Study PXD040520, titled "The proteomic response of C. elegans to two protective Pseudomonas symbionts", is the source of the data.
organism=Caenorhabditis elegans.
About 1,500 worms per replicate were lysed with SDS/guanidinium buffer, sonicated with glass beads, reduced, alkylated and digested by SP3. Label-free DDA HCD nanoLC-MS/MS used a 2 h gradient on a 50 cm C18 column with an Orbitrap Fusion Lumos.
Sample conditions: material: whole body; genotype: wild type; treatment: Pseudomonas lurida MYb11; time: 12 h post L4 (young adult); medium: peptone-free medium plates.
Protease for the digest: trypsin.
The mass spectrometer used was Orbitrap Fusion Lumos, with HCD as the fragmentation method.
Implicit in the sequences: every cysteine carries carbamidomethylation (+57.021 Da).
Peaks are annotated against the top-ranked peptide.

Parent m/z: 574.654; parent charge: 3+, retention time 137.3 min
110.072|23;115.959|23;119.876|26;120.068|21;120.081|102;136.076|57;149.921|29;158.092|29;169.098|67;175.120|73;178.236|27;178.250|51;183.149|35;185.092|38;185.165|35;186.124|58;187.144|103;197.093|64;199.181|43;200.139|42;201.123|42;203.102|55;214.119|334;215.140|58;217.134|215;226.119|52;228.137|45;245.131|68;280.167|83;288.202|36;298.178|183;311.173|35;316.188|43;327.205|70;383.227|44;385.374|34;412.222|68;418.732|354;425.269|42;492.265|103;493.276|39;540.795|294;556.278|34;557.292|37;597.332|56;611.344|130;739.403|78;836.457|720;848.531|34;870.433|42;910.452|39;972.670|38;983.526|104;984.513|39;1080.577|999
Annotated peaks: {"110.072": "Imm-H", "120.081": "Imm-F", "158.092": "y1-NH3", "175.120": "y1", "185.092": "int. TT-H2O", "186.124": "a2", "187.144": "int. LT-CO", "197.093": "b2-NH3", "200.139": "int. NL-CO", "203.102": "int. TT", "214.119": "b2", "215.140": "int. LT", "217.134": "int. PF-CO", "226.119": "int. PQ", "228.137": "int. NL", "245.131": "int. PF", "288.202": "y2", "298.178": "int. LTT-H2O", "316.188": "int. LTT", "327.205": "b3", "418.732": "y6 2+", "425.269": "y3", "492.265": "y7 2+", "540.795": "y8 2+", "597.332": "y9 2+", "611.344": "y4", "739.403": "y5", "836.457": "y6", "983.526": "y7", "1080.577": "y8"}
Likeliest peptide: VNLTTIPFPQWHIR (confidence 0.99)
Intensity explained: 82%; Backbone bonds with an ion: 11 of 13; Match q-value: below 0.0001; Taxon: Caenorhabditis elegans